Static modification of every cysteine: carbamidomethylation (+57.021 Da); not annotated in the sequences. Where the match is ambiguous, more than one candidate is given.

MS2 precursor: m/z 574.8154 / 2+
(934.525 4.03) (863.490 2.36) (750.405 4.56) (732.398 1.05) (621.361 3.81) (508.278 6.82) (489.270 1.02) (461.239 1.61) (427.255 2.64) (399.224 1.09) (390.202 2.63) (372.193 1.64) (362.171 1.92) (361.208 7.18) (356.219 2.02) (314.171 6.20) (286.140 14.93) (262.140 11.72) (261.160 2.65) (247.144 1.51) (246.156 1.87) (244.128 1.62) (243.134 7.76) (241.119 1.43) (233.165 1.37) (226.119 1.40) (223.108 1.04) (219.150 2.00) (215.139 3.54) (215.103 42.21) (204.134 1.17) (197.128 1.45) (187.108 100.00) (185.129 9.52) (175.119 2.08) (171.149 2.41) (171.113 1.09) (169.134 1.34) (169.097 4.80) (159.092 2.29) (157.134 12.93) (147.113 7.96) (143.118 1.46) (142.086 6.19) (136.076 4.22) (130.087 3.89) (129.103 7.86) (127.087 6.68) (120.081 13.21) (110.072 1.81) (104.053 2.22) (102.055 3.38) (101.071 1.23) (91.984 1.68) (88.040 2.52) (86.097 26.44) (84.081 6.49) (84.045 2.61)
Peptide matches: {"DVALEIFVDK": "confident, 99%"}
Modified residues: none | Molecular formula: C53H85N11O17 | Error: +3.3 ppm | Matched intensity: 88% | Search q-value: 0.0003 | Observed mass: 1147.616 Da
Ions assigned:
84.045 → imm(E-H2O)
84.081 → imm(K-NH3)
86.097 → imm(L/I)
88.040 → a1
102.055 → imm(E)
120.081 → imm(F)
129.103 → y1-H2O
130.087 → y1-NH3
143.118 → internal-VA-CO
147.113 → y1
157.134 → internal-AL-CO
171.113 → internal-VA
185.129 → internal-AL
187.108 → a2
215.103 → b2
215.139 → internal-LE-CO
219.150 → internal-FV-CO
233.165 → internal-IF-CO
243.134 → internal-LE
244.128 → y2-H2O
247.144 → internal-FV
261.160 → internal-IF
262.140 → y2
286.140 → b3
314.171 → internal-ALE
356.219 → internal-LEI
361.208 → y3
362.171 → internal-FVD
372.193 → internal-EIF-H2O
390.202 → internal-EIF
399.224 → b4
427.255 → internal-ALEI
489.270 → internal-EIFV
508.278 → y4
621.361 → y5
732.398 → y6-H2O
750.405 → y6
863.490 → y7
934.525 → y8

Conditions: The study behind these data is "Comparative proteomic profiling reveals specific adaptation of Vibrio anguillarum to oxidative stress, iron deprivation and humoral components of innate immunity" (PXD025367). The sample was obtained from Vibrio anguillarum. Proteolysis: trypsin. Instrument: Q Exactive (fragmentation by HCD).